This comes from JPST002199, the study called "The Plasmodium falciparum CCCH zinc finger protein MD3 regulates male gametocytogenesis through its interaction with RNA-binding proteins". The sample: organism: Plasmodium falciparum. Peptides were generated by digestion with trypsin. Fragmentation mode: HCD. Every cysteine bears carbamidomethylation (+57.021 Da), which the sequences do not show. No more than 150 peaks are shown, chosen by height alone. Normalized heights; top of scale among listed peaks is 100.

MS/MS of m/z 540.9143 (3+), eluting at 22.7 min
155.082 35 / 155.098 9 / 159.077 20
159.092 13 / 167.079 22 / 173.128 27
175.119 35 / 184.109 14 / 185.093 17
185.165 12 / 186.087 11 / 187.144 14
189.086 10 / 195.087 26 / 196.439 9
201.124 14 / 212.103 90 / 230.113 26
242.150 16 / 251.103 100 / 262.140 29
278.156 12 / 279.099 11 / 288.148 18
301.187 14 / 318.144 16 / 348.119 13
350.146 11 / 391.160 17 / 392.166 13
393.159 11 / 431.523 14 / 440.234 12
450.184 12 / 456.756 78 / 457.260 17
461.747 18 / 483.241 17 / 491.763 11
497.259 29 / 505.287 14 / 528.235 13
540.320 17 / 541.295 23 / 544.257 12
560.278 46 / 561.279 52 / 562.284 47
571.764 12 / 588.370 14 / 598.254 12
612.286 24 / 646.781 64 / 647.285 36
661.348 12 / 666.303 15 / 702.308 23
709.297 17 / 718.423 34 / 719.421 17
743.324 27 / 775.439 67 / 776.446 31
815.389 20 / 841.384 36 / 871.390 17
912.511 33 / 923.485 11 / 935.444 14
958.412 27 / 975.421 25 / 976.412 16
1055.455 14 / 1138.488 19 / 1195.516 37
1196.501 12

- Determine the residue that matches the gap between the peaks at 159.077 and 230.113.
  Gap of 71.036 observed, consistent with residue mass 71.037 for alanine (A).

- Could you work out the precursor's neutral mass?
  1619.721 Da [(m/z − 1.00728) × 3].

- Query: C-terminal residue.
  Lysine, symbol K.

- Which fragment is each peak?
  [(212.103, "b3-H2O"), (646.781, "y11++"), (1195.516, "y10"), (647.285, "y11++ 13C"), (262.140, "y2"), (958.412, "y8-NH3"), (230.113, "b3"), (975.421, "y8"), (702.308, "y6"), (159.077, "b2"), (815.389, "y7"), (1138.488, "y9"), (318.144, "PGY internal"), (598.254, "y10++"), (189.086, "y3++")]

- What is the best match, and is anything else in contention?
  1) GTAVPGYCLSTHDDK (prob. 99%)